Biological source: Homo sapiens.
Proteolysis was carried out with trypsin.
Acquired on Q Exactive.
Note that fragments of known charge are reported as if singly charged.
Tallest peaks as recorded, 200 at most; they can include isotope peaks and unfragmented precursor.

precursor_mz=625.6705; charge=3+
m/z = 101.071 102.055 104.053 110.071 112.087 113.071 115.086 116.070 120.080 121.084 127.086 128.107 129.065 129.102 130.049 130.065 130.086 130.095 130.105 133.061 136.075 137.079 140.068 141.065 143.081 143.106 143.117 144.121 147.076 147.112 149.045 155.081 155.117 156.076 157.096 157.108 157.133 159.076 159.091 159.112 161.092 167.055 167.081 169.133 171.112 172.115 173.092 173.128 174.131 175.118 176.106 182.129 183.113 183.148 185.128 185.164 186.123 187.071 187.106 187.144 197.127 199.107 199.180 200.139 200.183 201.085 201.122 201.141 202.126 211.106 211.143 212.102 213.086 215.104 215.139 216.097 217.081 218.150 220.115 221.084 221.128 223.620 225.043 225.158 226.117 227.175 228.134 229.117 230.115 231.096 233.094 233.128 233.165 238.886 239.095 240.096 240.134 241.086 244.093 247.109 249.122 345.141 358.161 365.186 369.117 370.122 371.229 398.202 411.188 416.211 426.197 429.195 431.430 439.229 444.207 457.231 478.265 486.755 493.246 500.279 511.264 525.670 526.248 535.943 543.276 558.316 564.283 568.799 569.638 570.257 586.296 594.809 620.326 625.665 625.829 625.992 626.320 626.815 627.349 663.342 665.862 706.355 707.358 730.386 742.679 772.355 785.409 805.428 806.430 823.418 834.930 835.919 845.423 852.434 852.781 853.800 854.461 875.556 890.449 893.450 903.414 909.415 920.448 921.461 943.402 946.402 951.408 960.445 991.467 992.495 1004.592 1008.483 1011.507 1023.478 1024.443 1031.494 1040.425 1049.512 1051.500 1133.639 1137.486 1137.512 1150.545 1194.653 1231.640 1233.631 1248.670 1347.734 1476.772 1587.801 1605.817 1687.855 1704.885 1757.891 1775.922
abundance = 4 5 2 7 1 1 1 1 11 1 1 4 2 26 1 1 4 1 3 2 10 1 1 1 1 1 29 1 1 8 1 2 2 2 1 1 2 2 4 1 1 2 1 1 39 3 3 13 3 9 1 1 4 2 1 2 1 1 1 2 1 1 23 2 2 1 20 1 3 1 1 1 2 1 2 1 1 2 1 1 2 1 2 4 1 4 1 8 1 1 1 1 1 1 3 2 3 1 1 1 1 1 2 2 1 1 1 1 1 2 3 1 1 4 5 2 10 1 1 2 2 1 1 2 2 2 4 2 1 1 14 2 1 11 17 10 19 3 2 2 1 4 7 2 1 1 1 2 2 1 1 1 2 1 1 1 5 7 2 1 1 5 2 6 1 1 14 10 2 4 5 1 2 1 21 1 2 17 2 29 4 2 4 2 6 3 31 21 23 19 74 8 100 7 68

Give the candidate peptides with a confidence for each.
VAVEEVDEEGKFVRLR
Estimated probability: 0.99
Competing matches: n/a

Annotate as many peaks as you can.
m/z 102.055: immonium E
m/z 112.087: immonium R-NH3
m/z 120.080: immonium F
m/z 121.084: immonium F iso1
m/z 143.117: a2
m/z 144.121: a2 iso1
m/z 157.108: y1-H2O
m/z 159.076: internal EG-CO
m/z 171.112: b2
m/z 172.115: b2 iso1
m/z 175.118: y1
m/z 186.123: internal GK
m/z 187.071: internal EG
m/z 187.106: internal VD-CO
m/z 201.122: internal VE-CO
m/z 202.126: internal VE-CO iso1
m/z 211.106: internal VE-H2O
m/z 215.104: internal VD
m/z 229.117: internal VE
m/z 358.161: internal VEE
m/z 429.195: internal AVEE
m/z 444.207: internal EEGK
m/z 457.231: internal VEEV
m/z 535.943: y13^3
m/z 558.316: y9-H2O^2
m/z 625.665: precursor^3
m/z 665.862: y11-NH3^2
m/z 875.556: y7
m/z 1004.592: y8
m/z 1133.639: y9
m/z 1231.640: y10-NH3
m/z 1248.670: y10
m/z 1347.734: y11
m/z 1476.772: y12
m/z 1587.801: b14
m/z 1605.817: y13
m/z 1687.855: y14-NH3
m/z 1704.885: y14
m/z 1775.922: y15